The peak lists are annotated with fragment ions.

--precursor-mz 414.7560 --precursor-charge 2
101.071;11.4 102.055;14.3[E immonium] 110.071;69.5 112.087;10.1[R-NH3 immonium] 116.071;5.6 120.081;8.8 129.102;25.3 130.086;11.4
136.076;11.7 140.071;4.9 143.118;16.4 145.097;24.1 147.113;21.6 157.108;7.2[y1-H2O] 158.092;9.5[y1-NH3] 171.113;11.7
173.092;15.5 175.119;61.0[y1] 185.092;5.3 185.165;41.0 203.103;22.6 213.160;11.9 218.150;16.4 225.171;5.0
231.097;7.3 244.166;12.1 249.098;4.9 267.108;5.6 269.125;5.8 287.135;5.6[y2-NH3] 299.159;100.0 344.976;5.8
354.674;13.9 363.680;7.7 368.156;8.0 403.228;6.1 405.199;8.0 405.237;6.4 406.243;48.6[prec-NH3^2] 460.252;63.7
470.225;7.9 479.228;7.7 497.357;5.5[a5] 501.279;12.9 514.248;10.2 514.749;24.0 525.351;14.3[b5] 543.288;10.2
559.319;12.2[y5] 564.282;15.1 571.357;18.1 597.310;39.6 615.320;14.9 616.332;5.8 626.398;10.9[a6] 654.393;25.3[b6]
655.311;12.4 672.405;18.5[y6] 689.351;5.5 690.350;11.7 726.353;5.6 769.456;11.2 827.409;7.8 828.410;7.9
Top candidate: RLAALER
Estimated probability: 0.95
Elemental formula: C35H65N13O10
Mass error: -0.3 ppm
Matched intensity: 23%
Bond coverage: 4 of 6
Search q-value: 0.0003
Neutral mass: 827.497 Da
Residues whose order the peaks leave open: A3-L5

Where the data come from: For digestion, trypsin was used. Precursors were fragmented using HCD; instrument: Orbitrap Exploris 480.